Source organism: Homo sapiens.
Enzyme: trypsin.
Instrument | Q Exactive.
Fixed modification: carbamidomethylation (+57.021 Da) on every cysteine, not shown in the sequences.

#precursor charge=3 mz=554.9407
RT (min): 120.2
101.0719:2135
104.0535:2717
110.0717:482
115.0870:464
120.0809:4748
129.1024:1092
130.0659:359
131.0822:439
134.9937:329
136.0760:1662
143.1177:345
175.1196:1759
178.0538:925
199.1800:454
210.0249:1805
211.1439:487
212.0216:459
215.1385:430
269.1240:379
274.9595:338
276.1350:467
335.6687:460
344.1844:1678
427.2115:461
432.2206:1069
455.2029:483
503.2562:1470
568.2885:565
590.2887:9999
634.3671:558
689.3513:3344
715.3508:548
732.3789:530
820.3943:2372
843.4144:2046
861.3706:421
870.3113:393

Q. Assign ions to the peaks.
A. 175.1196 = y1 +R | 432.2206 = y3 +QE | 503.2562 = y4 +A | 590.2887 = y5 +S | 689.3513 = y6 +V | 820.3943 = y7 +M | 211.1439 = b2 +IP | 568.2885 = b5 +GNW | 715.3508 = b6 +F | 843.4144 = b7 +Q | 269.1240 = int. PGN | 276.1350 = int. FQ | 455.2029 = int. PGNW | 101.0719 = Q immonium | 104.0535 = M immonium | 120.0809 = F immonium

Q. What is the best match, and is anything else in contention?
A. IPGNWFQMVSAQER, probability 99%

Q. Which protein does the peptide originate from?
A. Filamin-C (FLNC, Q14315), residues 2160 to 2173.

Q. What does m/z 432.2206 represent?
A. The ion y3 gives the peak at m/z 432.2206; it corresponds to the last 3 residues (QER), charge 1+.

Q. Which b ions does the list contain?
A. b2, b5, b6 and b7.